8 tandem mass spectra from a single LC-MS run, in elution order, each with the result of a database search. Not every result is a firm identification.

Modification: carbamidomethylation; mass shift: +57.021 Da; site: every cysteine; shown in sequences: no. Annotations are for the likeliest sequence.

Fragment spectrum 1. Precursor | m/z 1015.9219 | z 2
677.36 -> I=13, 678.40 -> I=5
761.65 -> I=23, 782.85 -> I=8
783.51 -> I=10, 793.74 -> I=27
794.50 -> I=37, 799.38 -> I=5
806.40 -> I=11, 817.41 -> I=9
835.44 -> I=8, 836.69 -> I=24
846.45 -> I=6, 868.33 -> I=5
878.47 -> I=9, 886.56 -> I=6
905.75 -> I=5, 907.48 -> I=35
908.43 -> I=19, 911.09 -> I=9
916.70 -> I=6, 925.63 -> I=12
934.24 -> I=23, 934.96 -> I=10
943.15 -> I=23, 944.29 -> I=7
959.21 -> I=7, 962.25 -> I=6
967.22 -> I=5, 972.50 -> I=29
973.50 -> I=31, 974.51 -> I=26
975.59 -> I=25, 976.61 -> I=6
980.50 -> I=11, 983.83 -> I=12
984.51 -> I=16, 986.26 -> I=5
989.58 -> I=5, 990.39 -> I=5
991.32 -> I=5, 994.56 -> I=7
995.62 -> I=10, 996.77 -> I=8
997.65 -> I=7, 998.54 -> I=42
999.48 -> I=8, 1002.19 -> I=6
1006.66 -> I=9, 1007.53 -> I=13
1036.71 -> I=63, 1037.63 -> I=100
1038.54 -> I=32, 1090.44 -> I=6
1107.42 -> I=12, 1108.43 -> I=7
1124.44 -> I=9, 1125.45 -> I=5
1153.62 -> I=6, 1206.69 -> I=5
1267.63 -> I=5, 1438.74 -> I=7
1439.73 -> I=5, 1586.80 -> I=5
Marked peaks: y5 677.36, y5 isotope 678.40, y6 806.40, b9 878.47, y7 907.48, y7 isotope 908.43, b17^2+ 943.15, y16^2+ 959.21, y8-NH3 989.58, y8 1006.66, b11-NH3 1107.42, b11-NH3 isotope 1108.43, b11 1124.44, b11 isotope 1125.45, y9 1153.62, y10 1267.63, y12 1438.74, y12 isotope 1439.73
Rank 1: GGCM(ox)GNGNNFVTEKECLQ
Confidence in the match: confident, 99%
Could also be: none
Modified residues: oxidation on M4
Cleavages seen: 9 of 17
Protein match: Protein AMBP (AMBP, P02760)
Position in protein: 262-279
Neutral mass: 2029.829 Da
Termini: one end was not made by the enzyme
Residues whose order the peaks leave open: C3-N6, G7-N8, K14-L17

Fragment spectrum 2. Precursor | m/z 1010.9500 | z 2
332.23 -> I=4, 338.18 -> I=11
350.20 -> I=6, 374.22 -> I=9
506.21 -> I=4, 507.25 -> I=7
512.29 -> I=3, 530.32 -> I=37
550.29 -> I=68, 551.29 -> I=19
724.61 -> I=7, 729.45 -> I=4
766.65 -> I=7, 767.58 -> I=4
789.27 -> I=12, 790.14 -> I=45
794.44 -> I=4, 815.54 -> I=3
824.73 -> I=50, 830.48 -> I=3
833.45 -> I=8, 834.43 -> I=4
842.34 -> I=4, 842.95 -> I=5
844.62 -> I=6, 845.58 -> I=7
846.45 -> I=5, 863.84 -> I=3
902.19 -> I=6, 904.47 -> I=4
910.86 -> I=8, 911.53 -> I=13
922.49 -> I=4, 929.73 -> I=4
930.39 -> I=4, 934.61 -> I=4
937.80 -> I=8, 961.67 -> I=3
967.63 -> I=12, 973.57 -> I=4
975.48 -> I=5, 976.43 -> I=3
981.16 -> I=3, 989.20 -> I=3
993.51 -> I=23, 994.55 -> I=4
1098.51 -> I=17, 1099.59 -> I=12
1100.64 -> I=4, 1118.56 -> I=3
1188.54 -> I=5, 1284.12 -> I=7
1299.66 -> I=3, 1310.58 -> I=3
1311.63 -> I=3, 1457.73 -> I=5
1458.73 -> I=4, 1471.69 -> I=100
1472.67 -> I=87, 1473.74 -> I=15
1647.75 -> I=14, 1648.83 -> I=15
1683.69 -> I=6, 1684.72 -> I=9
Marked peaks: b3 338.18, y3 374.22, b5 550.29, b5 isotope 551.29, b14^2+ 824.73, y14-H2O^2+ 833.45, y14^2+ 842.34, b8 904.47, y15^2+ 910.86, a9 973.57, y12 1471.69, y12 isotope 1472.67, b14 1647.75, b14 isotope 1648.83, y14 1683.69
Rank 1: TVHPDPRTPEELCDPEE
Confidence in the match: probable, 90%
Could also be: none
Modified residues: only the fixed ones
Cleavages seen: 5 of 16
Protein match: Collagen alpha-1(XV) chain (COL15A1, P39059)
Position in protein: 223-239
Neutral mass: 2019.885 Da
Termini: one end was not made by the enzyme
Residues whose order the peaks leave open: T1-V2, P4-D5, P6-T8, P9-D14, P15-E17

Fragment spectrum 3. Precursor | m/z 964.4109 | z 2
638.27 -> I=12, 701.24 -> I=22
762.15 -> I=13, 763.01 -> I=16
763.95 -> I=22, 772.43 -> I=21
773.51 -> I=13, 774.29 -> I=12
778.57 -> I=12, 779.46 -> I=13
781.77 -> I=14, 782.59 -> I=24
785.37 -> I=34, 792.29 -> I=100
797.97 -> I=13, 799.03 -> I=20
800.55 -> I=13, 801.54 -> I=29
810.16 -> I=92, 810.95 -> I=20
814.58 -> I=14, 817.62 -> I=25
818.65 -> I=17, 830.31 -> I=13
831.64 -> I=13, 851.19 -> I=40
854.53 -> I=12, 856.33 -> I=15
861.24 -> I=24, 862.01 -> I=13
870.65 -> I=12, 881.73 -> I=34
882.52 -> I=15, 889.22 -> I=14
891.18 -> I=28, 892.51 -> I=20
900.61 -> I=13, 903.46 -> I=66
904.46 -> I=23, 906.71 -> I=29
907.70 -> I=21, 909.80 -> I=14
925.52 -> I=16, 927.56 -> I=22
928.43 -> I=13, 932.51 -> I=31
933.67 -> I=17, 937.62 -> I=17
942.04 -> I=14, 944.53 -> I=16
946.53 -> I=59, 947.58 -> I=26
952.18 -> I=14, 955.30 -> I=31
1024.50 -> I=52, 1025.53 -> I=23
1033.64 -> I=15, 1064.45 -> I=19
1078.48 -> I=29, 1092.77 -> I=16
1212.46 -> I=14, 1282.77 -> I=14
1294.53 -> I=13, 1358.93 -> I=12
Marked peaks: y7 785.37, y15^2+ 799.03, y8 932.51, y8 isotope 933.67, prec-H2O^2+ 955.30, y12 1294.53
Rank 1: DTN(deam)SSKSTSSFPCPAGHF
Confidence in the match: likely, 65%
Could also be: none of these [unlikely, 35%]
Neutral mass: 1926.807 Da

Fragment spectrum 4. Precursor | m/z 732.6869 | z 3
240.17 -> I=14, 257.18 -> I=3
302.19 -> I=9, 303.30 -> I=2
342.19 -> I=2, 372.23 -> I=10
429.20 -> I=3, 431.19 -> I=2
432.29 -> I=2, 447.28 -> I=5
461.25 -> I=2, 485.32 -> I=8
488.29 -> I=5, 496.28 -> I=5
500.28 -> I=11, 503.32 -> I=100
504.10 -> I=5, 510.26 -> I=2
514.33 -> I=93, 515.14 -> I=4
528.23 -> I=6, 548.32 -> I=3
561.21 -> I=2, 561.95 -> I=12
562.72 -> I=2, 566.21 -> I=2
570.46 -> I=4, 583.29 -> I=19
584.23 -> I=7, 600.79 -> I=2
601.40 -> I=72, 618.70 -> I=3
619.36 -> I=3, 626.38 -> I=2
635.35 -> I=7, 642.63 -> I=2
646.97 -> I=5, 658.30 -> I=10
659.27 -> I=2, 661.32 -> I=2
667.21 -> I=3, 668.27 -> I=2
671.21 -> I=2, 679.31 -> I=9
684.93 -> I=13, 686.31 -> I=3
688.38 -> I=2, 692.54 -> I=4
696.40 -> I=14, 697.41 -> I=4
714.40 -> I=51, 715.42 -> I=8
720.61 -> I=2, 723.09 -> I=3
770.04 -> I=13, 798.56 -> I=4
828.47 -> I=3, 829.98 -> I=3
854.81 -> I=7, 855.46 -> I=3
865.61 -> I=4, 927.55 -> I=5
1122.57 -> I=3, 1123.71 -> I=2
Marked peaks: b3 342.19, y4 488.29, b10-H2O^2+ 561.95, y5-H2O 583.29, y5-H2O isotope 584.23, y5 601.40, b11^2+ 635.35, y6 658.30, y6 isotope 659.27, b12^2+ 684.93, b14^2+ 770.04, b15^2+ 798.56, y8 828.47, y9 927.55
Rank 1: RGQDHCGIESEVVAGIPRTD
Confidence in the match: probable, 90%
Could also be: none
Modified residues: only the fixed ones
Cleavages seen: 6 of 19
Protein match: Cathepsin B (CTSB, P07858)
Position in protein: 314-333
Neutral mass: 2195.039 Da
Termini: one end was not made by the enzyme
Residues whose order the peaks leave open: R1-Q3, D4-E11, V13-A14, P17-D20

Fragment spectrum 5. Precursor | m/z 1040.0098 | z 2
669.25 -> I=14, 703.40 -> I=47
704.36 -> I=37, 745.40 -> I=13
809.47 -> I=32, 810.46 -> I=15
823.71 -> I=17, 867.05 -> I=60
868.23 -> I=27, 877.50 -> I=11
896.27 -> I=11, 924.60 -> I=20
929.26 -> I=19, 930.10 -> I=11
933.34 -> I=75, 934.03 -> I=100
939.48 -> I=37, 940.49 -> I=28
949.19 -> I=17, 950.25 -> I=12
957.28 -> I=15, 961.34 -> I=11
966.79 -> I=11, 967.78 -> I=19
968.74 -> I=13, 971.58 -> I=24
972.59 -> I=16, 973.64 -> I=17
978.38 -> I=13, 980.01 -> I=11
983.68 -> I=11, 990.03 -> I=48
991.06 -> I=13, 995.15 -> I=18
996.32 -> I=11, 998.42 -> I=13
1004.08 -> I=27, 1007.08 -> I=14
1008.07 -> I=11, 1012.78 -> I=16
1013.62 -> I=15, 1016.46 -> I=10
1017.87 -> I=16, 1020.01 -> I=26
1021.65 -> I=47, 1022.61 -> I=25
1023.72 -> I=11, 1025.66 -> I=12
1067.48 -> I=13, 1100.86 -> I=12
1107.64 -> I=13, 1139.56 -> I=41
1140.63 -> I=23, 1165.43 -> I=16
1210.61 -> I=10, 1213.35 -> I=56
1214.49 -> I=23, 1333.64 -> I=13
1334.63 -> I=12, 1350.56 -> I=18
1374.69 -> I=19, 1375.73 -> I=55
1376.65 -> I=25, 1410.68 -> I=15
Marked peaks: y7 745.40, b9 939.48, b9 isotope 940.49, y9 971.58, y9 isotope 972.59, b11 1107.64, y11 1139.56, y11 isotope 1140.63, y12 1210.61, b13 1333.64, b13 isotope 1334.63
Rank 1: SSDKYVTSAPAPEPQAPGLY selected as M+1
Confidence in the match: probable, 85%
Could also be: none of these [unlikely, 15%]
Modified residues: none
Cleavages seen: 4 of 19
Neutral mass: 2078.005 Da (M+1 peak)
Residues whose order the peaks leave open: S1-S8, P10-A11, P12-E13, P14-Y20

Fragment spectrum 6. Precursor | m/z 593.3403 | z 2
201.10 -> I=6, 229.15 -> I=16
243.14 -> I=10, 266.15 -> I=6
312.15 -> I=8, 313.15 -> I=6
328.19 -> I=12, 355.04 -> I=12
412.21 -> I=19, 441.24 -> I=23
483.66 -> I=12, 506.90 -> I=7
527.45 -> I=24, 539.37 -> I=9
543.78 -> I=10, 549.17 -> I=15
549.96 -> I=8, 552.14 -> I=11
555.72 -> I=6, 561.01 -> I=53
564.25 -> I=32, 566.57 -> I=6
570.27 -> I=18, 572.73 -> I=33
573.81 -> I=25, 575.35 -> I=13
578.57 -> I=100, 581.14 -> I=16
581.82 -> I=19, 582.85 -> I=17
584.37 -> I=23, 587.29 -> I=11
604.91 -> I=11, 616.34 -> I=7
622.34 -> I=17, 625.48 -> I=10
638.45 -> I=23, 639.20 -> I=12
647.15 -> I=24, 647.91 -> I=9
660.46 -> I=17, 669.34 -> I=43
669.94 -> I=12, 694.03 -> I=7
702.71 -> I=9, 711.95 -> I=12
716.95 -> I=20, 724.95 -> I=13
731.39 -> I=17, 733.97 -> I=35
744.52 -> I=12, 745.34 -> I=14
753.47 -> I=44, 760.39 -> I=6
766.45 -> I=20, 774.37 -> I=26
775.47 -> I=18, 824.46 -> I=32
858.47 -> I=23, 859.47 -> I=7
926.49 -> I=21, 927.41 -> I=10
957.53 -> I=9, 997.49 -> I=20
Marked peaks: a2 201.10, b2 229.15, b3 328.19, b4 441.24, b5 570.27, prec-H2O^2+ 584.37, y6 616.34, y7 745.34, y8 858.47, y8 isotope 859.47, b8 926.49, b8 isotope 927.41, y9 957.53, b9 997.49
Rank 1: DLVLEKEVAGL
Confidence in the match: probable, 90%
Could also be: none
Modified residues: none
Cleavages seen: 6 of 10
Protein match: Ganglioside GM2 activator (GM2A, P17900)
Position in protein: 83-93
Neutral mass: 1184.666 Da
Termini: one end was not made by the enzyme
Residues whose order the peaks leave open: D1-L2, K6-V8, G10-L11

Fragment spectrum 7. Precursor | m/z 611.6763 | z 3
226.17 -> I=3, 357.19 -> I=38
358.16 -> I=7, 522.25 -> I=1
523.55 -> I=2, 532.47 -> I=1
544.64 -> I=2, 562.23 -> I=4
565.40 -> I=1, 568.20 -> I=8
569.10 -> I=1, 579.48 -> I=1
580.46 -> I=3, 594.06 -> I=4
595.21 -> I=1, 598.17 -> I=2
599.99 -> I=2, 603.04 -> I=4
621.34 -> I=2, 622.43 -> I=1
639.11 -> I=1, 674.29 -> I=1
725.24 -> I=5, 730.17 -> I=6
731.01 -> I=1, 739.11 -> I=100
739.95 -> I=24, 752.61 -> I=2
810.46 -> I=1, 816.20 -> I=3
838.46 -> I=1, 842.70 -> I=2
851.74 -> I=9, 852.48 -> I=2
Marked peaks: y4 357.19, y4 isotope 358.16, y12^2+ 598.17, b6-H2O 621.34, b6-H2O isotope 622.43, b14^2+ 739.11, b16^2+ 816.20, b17^2+ 851.74, y17^2+ 852.48
Rank 1: EAEPLVDIRVTGPVPGAL
Confidence in the match: probable, 90%
Could also be: none
Modified residues: none
Cleavages seen: 5 of 17
Protein match: Multimerin-2 (MMRN2, Q9H8L6)
Position in protein: 798-815
Neutral mass: 1832.007 Da
Termini: one end was not made by the enzyme
Residues whose order the peaks leave open: A2-V6, D7-V14, P15-G16

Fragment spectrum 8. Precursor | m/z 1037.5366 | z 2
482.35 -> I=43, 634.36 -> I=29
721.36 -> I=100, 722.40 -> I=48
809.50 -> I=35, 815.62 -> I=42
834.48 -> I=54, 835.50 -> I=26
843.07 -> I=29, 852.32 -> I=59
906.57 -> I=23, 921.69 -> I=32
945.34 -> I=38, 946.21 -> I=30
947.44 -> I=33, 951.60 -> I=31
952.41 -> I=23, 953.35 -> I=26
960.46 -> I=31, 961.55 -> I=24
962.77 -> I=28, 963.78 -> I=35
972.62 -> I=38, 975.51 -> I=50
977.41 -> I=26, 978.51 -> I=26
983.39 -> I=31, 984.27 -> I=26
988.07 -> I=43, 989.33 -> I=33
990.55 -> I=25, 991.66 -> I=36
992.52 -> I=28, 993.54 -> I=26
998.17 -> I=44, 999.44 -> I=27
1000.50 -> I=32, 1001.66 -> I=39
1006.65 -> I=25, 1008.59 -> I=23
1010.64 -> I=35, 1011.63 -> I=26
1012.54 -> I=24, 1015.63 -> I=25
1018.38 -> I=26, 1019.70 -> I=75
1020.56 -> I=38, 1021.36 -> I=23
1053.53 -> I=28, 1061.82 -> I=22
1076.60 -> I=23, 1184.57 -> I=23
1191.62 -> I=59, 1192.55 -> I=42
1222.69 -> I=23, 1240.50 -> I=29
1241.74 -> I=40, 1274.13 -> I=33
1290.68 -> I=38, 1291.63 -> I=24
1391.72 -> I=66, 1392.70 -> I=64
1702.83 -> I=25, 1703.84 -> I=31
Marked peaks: y6 634.36, y7 721.36, y7 isotope 722.40, y8 834.48, y8 isotope 835.50, y16-H2O^2+ 843.07, b18^2+ 921.69, y9 947.44, y10 1076.60, y11 1191.62, y11 isotope 1192.55, b12 1240.50, y12 1290.68, y12 isotope 1291.63, y13 1391.72, y13 isotope 1392.70, y16 1702.83, y16 isotope 1703.84
Rank 1: GISNPN(deam)VTVDEIISSGTRTL
Confidence in the match: probable, 85%
Could also be: GISN(deam)PNVTVDEIISSGTRTL [unlikely, 5%]
Modified residues: deamidation on N6
Cleavages seen: 10 of 19
Protein match: Isoform 2 of Mannan-binding lectin serine protease 1 (MASP1, P48740-2)
Position in protein: 594-613
Neutral mass: 2073.059 Da
Residues whose order the peaks leave open: G1-N4, P5-V7, S15-R18, T19-L20

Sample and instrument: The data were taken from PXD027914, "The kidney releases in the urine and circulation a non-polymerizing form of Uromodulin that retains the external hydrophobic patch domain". Material from Homo sapiens was analysed. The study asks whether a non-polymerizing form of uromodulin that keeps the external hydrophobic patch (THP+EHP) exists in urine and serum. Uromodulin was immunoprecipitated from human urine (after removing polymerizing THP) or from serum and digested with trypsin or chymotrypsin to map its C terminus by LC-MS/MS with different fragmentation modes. Conditions of this sample: method: Orbitrap Fusion Lumos, chymotrypsin digest, CID. For digestion, chymotrypsin was used. The method of fragmentation was CID. Low-resolution MS/MS; allow 0.5 m/z on fragment masses.